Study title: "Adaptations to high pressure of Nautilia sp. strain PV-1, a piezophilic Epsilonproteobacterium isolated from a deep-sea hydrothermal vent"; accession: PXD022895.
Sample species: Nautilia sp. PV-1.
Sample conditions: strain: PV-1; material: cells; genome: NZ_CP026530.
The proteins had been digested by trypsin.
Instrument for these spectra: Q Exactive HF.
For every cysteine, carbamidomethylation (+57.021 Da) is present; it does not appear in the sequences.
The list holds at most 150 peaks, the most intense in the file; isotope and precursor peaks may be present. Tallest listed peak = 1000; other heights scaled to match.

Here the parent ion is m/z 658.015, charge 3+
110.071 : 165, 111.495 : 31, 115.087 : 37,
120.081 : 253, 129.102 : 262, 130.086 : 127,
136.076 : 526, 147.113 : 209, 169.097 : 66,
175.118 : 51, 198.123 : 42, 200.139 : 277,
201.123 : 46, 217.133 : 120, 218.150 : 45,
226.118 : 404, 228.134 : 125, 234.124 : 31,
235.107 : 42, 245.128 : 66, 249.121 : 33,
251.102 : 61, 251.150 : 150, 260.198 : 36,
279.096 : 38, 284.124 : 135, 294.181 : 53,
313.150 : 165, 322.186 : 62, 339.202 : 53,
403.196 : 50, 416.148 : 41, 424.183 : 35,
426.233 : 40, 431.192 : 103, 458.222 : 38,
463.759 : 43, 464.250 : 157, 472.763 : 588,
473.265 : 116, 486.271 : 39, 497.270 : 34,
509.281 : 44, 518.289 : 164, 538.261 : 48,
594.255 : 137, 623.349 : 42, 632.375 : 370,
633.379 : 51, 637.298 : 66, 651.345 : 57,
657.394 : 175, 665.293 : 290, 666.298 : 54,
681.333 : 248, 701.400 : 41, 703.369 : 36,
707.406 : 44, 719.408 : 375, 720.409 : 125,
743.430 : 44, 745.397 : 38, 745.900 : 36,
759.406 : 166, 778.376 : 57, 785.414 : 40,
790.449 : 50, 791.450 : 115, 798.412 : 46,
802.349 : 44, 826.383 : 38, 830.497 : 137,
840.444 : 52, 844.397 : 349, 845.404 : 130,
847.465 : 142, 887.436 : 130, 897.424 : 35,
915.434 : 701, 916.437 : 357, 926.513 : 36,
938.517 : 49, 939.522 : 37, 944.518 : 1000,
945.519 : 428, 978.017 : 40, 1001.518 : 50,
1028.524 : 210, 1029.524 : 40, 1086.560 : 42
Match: IHPGEFYALPQSPQLFK - 0.99
Mods: none | Calculated monoisotopic mass: 1971.0254 Da | Explained intensity: 76% | Source protein: Aspartate--tRNA(Asp/Asn) ligase (aspS, B9L9Y6) | Location: 184-200 | Order not fixed by the main ion series: I1-H2, P3-F6, P13-L15
Annotation: 110.071 -> imm(H); 120.081 -> imm(F); 129.102 -> y1-H2O; 130.086 -> y1-NH3; 136.076 -> imm(Y); 147.113 -> y1; 198.123 -> int. PQ-CO; 226.118 -> int. PQ; 235.107 -> int. YA; 251.150 -> b2; 284.124 -> int. PGE; 294.181 -> y2; 313.150 -> int. PQS; 339.202 -> int. LPQ; 426.233 -> int. LPQS; 431.192 -> int. PGEF; 458.222 -> b8++; 463.759 -> y8-H2O++; 464.250 -> y8-NH3++; 472.763 -> y8++; 473.265 -> y8++ iso1; 486.271 -> int. PQLF; 538.261 -> int. PQSPQ; 594.255 -> int. PGEFY; 632.375 -> y5; 633.379 -> y5 iso1; 651.345 -> int. PQSPQL; 665.293 -> int. PGEFYA; 666.298 -> int. PGEFYA iso1; 681.333 -> b6; 701.400 -> y6-H2O; 719.408 -> y6; 720.409 -> y6 iso1; 826.383 -> b7-H2O; 844.397 -> b7; 845.404 -> b7 iso1; 847.465 -> y7; 887.436 -> a8; 897.424 -> b8-H2O; 915.434 -> b8; 916.437 -> b8 iso1; 926.513 -> y8-H2O; 944.518 -> y8; 945.519 -> y8 iso1; 1028.524 -> b9; 1029.524 -> b9 iso1